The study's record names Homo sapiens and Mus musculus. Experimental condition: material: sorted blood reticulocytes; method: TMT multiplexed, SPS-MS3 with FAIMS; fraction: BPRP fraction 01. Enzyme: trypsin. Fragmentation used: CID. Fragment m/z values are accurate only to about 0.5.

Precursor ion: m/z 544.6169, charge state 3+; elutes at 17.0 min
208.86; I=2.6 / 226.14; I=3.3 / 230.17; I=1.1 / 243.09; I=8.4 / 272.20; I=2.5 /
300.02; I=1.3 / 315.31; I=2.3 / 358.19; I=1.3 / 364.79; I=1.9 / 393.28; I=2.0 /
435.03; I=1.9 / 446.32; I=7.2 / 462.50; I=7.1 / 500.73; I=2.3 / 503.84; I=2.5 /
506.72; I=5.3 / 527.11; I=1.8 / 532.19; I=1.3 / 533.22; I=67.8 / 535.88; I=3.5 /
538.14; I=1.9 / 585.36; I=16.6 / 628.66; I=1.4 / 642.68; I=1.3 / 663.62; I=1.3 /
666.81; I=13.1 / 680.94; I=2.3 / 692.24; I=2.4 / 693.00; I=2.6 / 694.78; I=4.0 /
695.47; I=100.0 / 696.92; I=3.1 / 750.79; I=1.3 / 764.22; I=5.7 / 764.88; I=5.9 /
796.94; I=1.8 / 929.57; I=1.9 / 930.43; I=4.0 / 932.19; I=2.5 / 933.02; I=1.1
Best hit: NQGYYDYVK[TMT6plex]PR
Match confidence: 99%
Modified residues: a TMT 6/10/11-plex tag on K9
Elemental formula: C72[13C]4H111N18[15N]O21
Theoretical neutral mass: 1630.8306 Da
Error: -1.1 ppm
Observed mass: 1630.829 Da
Stretches of unproven order: D6-V8, P10-R11
Fragment assignments:
315.31	y3^2
503.84	y6^2
585.36	y7^2
666.81	y8^2
695.47	y9^2
506.72	y10^3
243.09	b2
680.94	b9^2
226.14	b2-NH3